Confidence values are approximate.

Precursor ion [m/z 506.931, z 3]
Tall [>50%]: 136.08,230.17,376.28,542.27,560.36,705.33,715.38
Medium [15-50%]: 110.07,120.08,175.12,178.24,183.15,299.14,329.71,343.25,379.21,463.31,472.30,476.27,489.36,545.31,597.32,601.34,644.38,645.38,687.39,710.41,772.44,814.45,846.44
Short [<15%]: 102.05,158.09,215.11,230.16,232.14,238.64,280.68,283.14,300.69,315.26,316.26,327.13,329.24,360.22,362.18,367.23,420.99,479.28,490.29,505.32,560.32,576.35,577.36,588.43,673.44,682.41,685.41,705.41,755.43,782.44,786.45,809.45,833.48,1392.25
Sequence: (tmt)-LEENVYYFGR
ID confidence: 99%
Chemical formula: C68[13C]4H104N15[15N]O20
Matched intensity: 49%
Backbone bonds with an ion: 9 of 9
Protein match: Acyl-CoA dehydrogenase family member 9 (ACAD9, A0ABI7WV24)
Location: 501-510
Residues the ladder does not order: none
Peak annotations: 175.12: y1+, 232.14: y2+, 379.21: y3+, 542.27: y4+, 705.33: y5+, 343.25: b1+, 472.30: b2+, 601.34: b3+, 715.38: b4+, 814.45: b5+, 158.09: y1-NH3+, 215.11: y2-NH3+, 362.18: y3-NH3+, 315.26: a1+, 687.39: a4+, 786.45: a5+, 299.14: int YY-CO, 327.13: int YY, 102.05: immonium E, 120.08: immonium F, 136.08: immonium Y, 230.17: tag ion

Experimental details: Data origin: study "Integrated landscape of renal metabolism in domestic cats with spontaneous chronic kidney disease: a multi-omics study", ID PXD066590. The analysed material came from Felis catus. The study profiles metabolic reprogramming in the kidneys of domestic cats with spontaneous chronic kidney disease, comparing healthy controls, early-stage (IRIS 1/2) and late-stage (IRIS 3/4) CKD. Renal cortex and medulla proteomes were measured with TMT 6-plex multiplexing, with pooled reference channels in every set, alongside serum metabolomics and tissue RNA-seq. Experimental condition: material: kidney medulla. The peptides come from proteins digested with trypsin. Recorded on Orbitrap Fusion Lumos.